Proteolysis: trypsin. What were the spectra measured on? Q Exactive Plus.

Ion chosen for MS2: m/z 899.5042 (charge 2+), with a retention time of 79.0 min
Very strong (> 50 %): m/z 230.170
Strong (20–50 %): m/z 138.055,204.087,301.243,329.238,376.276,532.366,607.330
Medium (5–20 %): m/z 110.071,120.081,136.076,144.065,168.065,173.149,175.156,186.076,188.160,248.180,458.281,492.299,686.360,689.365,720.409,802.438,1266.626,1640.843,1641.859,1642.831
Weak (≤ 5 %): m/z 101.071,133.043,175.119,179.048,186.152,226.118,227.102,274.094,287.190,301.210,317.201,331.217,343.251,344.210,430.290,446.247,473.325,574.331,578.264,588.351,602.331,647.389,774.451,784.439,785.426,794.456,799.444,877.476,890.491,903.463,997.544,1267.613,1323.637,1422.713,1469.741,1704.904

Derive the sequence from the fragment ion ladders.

Precursor m/z 899.5042, charge 2+, neutral mass 1796.994 Da.

y ions read from the C-terminal end; the starting point is water plus a proton (19.018):
y1 376.276: +357.258 = K(+229.16)
y(n) 532.366: +156.090 = a gap that could be R, or G + V
y(n) 647.389: +115.023 = D
y(n) 794.456: +147.067 = F
The last y ion falls 1003.55 short of MH+, which corresponds to a gap that this step does not resolve

The b series is read from the N-terminus and starts from a proton (1.007):
b1 329.238: +328.231 = V with the terminal +229.16
b2 458.281: +129.043 = E
b4 602.331: +144.050 = a gap that could be G + S
b5 689.365: +87.034 = S
b6 802.438: +113.073 = L/I
b(n) 1266.626: +464.188 = a gap that this step does not resolve
b(n) 1323.637: +57.011 = G
b(n) 1422.713: +99.076 = V
The whole peptide (MH+ - H2O) lies 357.28 above the last b ion, matching K(+229.16)

Across the two ladders, b 802.438 to the complement of y 794.456: 202.11 = tentatively T + T

Partial sequence: (tmt)-VE{144.050}SL{202.11}FDGVK(tmt). Any L could be I.

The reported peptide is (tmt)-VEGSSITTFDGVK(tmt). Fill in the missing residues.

144.050 = GS (calculated 144.053)
202.11 = TT (calculated 202.095)
The peptide's calculated mass is 1796.993 Da.

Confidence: confident, 99%
Fragment annotation:
y1 376.276
y3 532.366
y4 647.389
y5 794.456
y12 1469.741
b1 329.238
b2 458.281
b4 602.331
b5 689.365
b6 802.438
b10 1266.626
b11 1323.637
b12 1422.713
y6-H2O 877.476
b6-H2O 784.439
a1 301.243
a2 430.290
a6 774.451
p-H2O++ 890.491
imm F 120.081
intact tag 230.170